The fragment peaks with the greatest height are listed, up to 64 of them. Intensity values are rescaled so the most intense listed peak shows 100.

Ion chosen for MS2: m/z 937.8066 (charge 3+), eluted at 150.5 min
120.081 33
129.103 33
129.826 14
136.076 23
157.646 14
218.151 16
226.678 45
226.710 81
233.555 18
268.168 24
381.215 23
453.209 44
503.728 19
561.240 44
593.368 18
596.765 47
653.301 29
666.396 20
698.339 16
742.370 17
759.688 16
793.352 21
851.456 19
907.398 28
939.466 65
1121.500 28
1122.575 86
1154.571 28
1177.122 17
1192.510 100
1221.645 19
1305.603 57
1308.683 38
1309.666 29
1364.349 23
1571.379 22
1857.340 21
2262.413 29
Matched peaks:
y1-H2O 129.103
imm(Y) 136.076
y2 218.151
y3 381.215
b9(2+) 503.728
b10(2+) 561.240
y5 593.368
b11(2+) 596.765
b12(2+) 653.301
b7 793.352
y7 851.456
b8 907.398
b10 1121.500
y10 1122.575
b11 1192.510
y11 1221.645
b12 1305.603
y12 1308.683
Best candidate: KGEDEYANVDAIVVSVGVDEEIVYAK
Posterior probability: 90%
Formula: C124H195N29O45; Theoretical neutral mass: 2810.3862 Da; Bonds covered: 13 of 25; From protein: FACT complex subunit SPT16 (SUPT16H, Q9Y5B9); Location: 23-48; Organism: Homo sapiens; Measured neutral mass: 2810.398 Da; Order taken from the database: K1-A7, G17-D19, I22-V23, A25-K26

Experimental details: Biological source: Homo sapiens. The study asks how G-quadruplex structures in core promoter DNA influence transcription by identifying nuclear proteins that bind a biotin-labeled G4-forming core promoter DNA. Pull-downs with HEK293T nuclear extract were done with or without the G4-stabilizing ligand TMPyP4 (20 µM). Recorded for this sample: strain: HEK293T; material: nuclear extract; extract: pull-down with biotinylated G4-containing core promoter DNA; treatment: TMPyP4; dose: 20 µM. Protease for the digest: trypsin. Instrument = Orbitrap Exploris 480; fragmentation = HCD.